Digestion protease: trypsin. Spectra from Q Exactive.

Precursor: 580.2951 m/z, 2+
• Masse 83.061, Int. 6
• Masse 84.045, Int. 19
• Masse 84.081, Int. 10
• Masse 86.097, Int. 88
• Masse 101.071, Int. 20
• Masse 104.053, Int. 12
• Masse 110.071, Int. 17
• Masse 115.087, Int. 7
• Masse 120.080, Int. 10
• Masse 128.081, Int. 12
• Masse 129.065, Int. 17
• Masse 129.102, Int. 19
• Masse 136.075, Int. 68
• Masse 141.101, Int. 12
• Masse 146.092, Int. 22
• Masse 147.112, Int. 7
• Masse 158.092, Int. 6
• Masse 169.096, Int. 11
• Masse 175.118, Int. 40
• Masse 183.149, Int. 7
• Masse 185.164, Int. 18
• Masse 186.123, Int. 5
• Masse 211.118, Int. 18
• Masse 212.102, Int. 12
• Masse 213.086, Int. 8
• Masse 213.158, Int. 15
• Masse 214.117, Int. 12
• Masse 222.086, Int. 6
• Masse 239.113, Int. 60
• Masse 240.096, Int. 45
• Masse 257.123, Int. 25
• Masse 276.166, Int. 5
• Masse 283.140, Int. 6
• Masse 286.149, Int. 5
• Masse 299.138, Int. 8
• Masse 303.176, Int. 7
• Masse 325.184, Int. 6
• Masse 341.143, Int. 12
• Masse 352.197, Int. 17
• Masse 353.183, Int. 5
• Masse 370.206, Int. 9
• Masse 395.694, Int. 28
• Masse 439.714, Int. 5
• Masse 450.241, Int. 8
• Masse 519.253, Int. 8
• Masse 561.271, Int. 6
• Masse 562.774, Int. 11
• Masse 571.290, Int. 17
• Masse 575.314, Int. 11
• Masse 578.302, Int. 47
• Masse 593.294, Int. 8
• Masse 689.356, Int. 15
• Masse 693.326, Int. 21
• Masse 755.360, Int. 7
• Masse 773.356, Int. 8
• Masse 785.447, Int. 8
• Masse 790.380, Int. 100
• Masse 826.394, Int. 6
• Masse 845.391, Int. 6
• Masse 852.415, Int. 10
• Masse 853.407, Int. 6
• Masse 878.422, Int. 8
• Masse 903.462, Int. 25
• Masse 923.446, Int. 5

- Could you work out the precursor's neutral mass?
  From (m/z − 1.00728) × 2 we get 1158.576 Da.

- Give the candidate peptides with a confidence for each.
  QQLPDQFQR
Estimated probability: 99%
Not ruled out: -

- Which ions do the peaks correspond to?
  84.045 [Imm-Q-NH3], 86.097 [Imm-L/I], 101.071 [a1], 120.080 [Imm-F], 158.092 [y1-NH3], 175.118 [y1], 213.086 [int(PD)], 239.113 [b2-H2O], 240.096 [b2-NH3], 257.123 [b2], 286.149 [y2-NH3], 303.176 [y2], 341.143 [int(PDQ)], 352.197 [b3-H2O], 353.183 [b3-NH3], 370.206 [b3], 395.694 [y6 2+], 450.241 [y3], 561.271 [y4-NH3], 571.290 [parent-H2O 2+], 578.302 [y4], 693.326 [y5], 773.356 [y6-NH3], 790.380 [y6], 903.462 [y7]

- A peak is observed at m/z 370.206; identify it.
  Identity of m/z 370.206: b3 - the first 3 residues (QQL), charge 1+.

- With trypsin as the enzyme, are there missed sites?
  Count: 0.

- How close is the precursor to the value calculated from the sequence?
  Calculation gives m/z 580.2964, hence an error of -2.2 ppm.